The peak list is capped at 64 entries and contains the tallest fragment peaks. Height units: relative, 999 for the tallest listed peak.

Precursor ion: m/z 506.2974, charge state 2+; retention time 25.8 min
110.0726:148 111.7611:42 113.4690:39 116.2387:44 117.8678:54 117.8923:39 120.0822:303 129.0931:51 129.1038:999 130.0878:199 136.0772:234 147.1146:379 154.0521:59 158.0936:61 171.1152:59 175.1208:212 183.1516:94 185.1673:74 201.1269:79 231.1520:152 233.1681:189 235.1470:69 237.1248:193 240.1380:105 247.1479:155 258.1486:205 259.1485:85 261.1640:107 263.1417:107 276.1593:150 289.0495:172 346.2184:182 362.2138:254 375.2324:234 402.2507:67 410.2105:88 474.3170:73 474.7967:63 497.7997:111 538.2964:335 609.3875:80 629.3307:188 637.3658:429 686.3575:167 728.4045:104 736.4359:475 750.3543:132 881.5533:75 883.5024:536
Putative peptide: KFVVYVEK
Assignment confidence: confident
Alternatives: none in contention
Chemical formula: C50H78N10O12 | Precursor error: +0.2 ppm | Intensity explained: 64% | Bonds covered: 6 of 7 | Source protein: GEO07453p1 (RpL26, Q9VVU2) | Measured neutral mass: 1010.580 Da | Residues the ladder does not order: F2-V3
What each peak is:
129.1038: y1-H2O
883.5024: y7
736.4359: b6
637.3658: b5
147.1146: y1
538.2964: y4
120.0822: imm(F)
362.2138: internal VVY
375.2324: b3
136.0772: imm(Y)
258.1486: y2-H2O
130.0878: y1-NH3
346.2184: internal FVV
247.1479: internal FV
276.1593: y2
263.1417: internal VY
259.1485: b2-NH3
474.3170: b4
235.1470: internal VY-CO

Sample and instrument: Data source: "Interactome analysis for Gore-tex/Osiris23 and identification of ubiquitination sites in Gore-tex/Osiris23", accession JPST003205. Species sampled: Drosophila melanogaster. S2 cells transfected with HA- or Flag-tagged Gox; RIPA lysis; immunoprecipitation with antibody magnetic beads; digestion; nanoLC C18 with LTQ-Orbitrap Velos Pro (CID, experiment 1) or Orbitrap Eclipse with Aurora column (HCD, experiments 2-3), data-dependent. Sample details: strain: Schneider 2 (S2) cells; material: cultured cells; medium: Sf-900II serum-free medium. Proteolytic enzyme: trypsin.